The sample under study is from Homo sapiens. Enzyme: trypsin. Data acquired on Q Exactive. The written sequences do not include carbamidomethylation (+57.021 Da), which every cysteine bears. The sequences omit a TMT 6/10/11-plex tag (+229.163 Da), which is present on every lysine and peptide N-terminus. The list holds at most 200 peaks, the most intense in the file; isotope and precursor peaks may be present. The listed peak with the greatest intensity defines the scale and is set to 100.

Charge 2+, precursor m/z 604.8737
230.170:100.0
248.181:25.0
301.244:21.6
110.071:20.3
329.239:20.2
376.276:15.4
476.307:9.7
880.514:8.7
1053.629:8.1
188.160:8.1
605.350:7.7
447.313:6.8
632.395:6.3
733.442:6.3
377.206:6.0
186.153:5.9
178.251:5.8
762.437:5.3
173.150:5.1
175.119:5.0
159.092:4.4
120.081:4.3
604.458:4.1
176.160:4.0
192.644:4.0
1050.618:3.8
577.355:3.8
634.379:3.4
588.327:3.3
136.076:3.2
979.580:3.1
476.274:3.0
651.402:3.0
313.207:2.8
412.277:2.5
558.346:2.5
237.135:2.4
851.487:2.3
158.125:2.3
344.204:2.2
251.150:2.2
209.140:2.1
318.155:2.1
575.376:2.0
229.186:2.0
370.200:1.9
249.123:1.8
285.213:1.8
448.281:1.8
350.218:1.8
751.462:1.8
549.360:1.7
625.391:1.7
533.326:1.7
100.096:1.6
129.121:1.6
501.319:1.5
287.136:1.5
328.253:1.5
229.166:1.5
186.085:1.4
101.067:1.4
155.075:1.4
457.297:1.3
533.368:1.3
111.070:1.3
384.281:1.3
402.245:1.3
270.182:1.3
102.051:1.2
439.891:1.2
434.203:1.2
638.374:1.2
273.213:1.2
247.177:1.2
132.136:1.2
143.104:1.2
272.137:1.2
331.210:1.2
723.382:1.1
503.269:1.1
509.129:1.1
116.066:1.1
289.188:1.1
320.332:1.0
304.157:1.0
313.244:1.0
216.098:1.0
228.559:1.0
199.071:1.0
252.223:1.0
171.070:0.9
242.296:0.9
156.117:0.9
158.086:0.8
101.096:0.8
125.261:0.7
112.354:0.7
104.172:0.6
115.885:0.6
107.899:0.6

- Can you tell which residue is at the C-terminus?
  Lysine (K).

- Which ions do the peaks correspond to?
  y1	376.276
y2	447.313
y3	575.376
y4	632.395
y5	733.442
y6	880.514
b1	329.239
b2	476.307
b3	577.355
b4	634.379
b5	762.437
y3-17	558.346
a1	301.244
a3	549.360
int. TGQ	287.136
int. FTGQ	434.203
imm. F	120.081
intact tag	230.170

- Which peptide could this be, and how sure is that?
  - VFTGQAK | 0.99

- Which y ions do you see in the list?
  y1, y2, y3, y4, y5 and y6.

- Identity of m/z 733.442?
  Ion y5 is the peak at m/z 733.442: the last 5 residues (TGQAK), charge 1+.

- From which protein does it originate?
  tRNA (guanine(26)-N(2))-dimethyltransferase (TRMT1, Q9NXH9), residues 328 to 334.

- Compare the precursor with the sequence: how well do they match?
  Compared with the calculated m/z (604.8738), the error amounts to -0.2 ppm.